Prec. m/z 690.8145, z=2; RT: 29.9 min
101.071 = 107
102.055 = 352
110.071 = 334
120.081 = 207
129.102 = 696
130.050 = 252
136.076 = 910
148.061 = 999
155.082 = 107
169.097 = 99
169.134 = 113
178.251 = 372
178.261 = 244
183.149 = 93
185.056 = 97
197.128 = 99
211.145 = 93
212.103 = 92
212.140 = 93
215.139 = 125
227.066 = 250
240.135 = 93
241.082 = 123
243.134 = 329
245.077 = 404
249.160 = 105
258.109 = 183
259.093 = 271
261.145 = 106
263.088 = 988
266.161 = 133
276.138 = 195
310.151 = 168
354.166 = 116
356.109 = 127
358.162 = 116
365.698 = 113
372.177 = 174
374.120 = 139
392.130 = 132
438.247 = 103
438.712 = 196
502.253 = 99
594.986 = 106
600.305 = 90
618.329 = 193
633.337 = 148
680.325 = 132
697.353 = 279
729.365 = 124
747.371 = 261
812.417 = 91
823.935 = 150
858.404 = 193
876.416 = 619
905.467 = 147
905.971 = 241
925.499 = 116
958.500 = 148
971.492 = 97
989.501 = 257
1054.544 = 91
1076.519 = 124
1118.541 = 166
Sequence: M(ox)KTQLEELEDE (99%)
Molecular formula: C56H93N13O25S | Precursor mass error: +1.3 ppm | Intensity explained: 46% | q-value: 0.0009
Ion assignments:
101.071 = 107 <Q immonium>
102.055 = 352 <E immonium>
110.071 = 334 <?>
120.081 = 207 <?>
129.102 = 696 <?>
130.050 = 252 <y1-H2O>
136.076 = 910 <?>
148.061 = 999 <y1>
155.082 = 107 <?>
169.097 = 99 <?>
169.134 = 113 <?>
178.251 = 372 <?>
178.261 = 244 <?>
183.149 = 93 <?>
185.056 = 97 <?>
197.128 = 99 <?>
211.145 = 93 <?>
212.103 = 92 <?>
212.140 = 93 <b2-CH4SO>
215.139 = 125 <?>
227.066 = 250 <?>
240.135 = 93 <?>
241.082 = 123 <?>
243.134 = 329 <?>
245.077 = 404 <y2-H2O>
249.160 = 105 <?>
258.109 = 183 <?>
259.093 = 271 <?>
261.145 = 106 <?>
263.088 = 988 <y2>
266.161 = 133 <?>
276.138 = 195 <b2>
310.151 = 168 <?>
354.166 = 116 <internal LEE-H2O>
356.109 = 127 <?>
358.162 = 116 <internal LED>
365.698 = 113 <?>
372.177 = 174 <internal LEE>
374.120 = 139 <y3-H2O>
392.130 = 132 <y3>
438.247 = 103 <?>
438.712 = 196 <b7²⁺>
502.253 = 99 <?>
594.986 = 106 <?>
600.305 = 90 <?>
618.329 = 193 <b5>
633.337 = 148 <?>
680.325 = 132 <?>
697.353 = 279 <?>
729.365 = 124 <b6-H2O>
747.371 = 261 <b6>
812.417 = 91 <b7-CH4SO>
823.935 = 150 <?>
858.404 = 193 <b7-H2O>
876.416 = 619 <b7>
905.467 = 147 <?>
905.971 = 241 <?>
925.499 = 116 <b8-CH4SO>
958.500 = 148 <?>
971.492 = 97 <b8-H2O>
989.501 = 257 <b8>
1054.544 = 91 <b9-CH4SO>
1076.519 = 124 <?>
1118.541 = 166 <b9>

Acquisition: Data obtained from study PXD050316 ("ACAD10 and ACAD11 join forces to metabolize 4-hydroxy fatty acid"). The sample was taken from Homo sapiens. HA/SBP-tagged ACAD10 affinity-purified from HepG2 lysate with anti-HA or streptavidin beads; S-Trap digestion with trypsin/LysC; nano-LC reversed-phase C18 gradient; Orbitrap Fusion Lumos DDA with HCD, Orbitrap MS1/MS2; Proteome Discoverer Sequest search. Sample conditions: material: cell lysate affinity pull-down; extract: anti-HA pull-down. Instrument and fragmentation method: Orbitrap Fusion Lumos, HCD.